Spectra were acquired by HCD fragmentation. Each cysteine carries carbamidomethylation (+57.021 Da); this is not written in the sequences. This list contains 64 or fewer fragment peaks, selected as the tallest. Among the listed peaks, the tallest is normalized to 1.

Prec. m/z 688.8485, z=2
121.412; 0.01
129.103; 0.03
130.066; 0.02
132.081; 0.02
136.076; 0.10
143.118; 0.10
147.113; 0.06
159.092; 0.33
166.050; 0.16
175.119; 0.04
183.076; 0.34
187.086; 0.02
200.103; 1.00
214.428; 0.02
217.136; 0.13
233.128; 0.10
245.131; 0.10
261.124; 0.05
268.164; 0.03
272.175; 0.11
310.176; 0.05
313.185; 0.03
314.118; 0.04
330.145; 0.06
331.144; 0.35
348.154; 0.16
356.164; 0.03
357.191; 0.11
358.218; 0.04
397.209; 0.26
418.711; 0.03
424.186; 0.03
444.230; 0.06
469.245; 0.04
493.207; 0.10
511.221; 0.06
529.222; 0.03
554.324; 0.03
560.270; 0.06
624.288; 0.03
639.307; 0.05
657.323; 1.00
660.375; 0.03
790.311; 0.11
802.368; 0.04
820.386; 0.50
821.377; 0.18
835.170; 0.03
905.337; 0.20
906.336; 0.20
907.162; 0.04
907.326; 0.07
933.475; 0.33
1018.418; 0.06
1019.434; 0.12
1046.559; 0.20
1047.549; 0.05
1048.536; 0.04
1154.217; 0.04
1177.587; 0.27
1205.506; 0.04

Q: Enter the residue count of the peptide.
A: 11 residues long.

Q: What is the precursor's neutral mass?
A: 1375.682 Da, found by subtracting 1.00728 from the m/z and multiplying the difference by 2.

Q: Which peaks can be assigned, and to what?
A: 147.113 (y1 +K); 310.176 (y2 +Y); 397.209 (y3 +S); 560.270 (y4 +Y); 657.323 (y5 +P); 820.386 (y6 +Y); 933.475 (y7 +L); 1046.559 (y8 +L); 1177.587 (y9 +M); 200.103 (b2 +AQ); 331.144 (b3 +M); 444.230 (b4 +L); 129.103 (y1-H2O); 639.307 (y5-H2O); 802.368 (y6-H2O); 183.076 (b2-NH3); 314.118 (b3-NH3); 217.136 (ML-CO internal); 233.128 (YP-CO internal); 245.131 (ML internal); 261.124 (YP internal); 330.145 (PYS-H2O internal); 348.154 (PYS internal); 358.218 (MLL internal); 424.186 (YPY internal); 511.221 (YPYS internal); 136.076 (imm Y)

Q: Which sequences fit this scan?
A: AQMLLYPYSYK, high

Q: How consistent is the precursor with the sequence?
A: The m/z should be 688.8496 in theory, so the error is -1.6 ppm.